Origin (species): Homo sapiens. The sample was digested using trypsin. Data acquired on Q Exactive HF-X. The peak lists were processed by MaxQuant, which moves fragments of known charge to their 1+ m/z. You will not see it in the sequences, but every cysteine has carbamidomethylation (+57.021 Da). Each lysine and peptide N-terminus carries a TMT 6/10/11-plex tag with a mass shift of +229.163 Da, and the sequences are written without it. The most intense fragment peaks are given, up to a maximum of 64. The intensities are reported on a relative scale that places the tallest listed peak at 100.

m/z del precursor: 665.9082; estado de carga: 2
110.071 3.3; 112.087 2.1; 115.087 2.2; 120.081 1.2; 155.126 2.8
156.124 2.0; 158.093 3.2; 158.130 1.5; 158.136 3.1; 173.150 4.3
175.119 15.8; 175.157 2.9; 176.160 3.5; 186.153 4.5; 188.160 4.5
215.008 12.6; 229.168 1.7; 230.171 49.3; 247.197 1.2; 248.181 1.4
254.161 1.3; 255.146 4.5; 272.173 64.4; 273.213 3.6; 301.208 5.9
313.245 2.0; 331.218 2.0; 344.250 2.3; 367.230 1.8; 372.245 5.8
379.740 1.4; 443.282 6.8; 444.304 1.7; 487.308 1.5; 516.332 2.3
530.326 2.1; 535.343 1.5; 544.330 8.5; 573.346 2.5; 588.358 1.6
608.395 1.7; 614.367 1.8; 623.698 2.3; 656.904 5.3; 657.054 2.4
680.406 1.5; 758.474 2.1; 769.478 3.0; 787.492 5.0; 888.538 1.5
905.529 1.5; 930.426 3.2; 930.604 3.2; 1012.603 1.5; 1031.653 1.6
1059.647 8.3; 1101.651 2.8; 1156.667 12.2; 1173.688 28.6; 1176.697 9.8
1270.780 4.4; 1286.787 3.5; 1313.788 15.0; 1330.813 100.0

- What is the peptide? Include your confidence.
  TLEKEPR
Assignment confidence: near certain

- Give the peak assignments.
  imm(R-NH3): 112.087
y1-NH3: 158.093
y1: 175.119
cleaved tag: 230.171
y2-H2O: 254.161
y2-NH3: 255.146
y2: 272.173
b1: 331.218
y4++: 379.740
b2: 444.304
b5++: 530.326
b3: 573.346
prec-H2O++: 656.904
y4: 758.474
b4: 930.604
a5: 1031.653
b5: 1059.647
prec: 1330.813

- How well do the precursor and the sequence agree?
  The deviation from the calculated m/z of 665.9084 is -0.3 ppm.

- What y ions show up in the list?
  y1, y2 and y4.

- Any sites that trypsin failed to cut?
  1 missed: after K4.

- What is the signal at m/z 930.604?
  That peak, m/z 930.604, is b4: the first 4 residues (TLEK), charge 1+.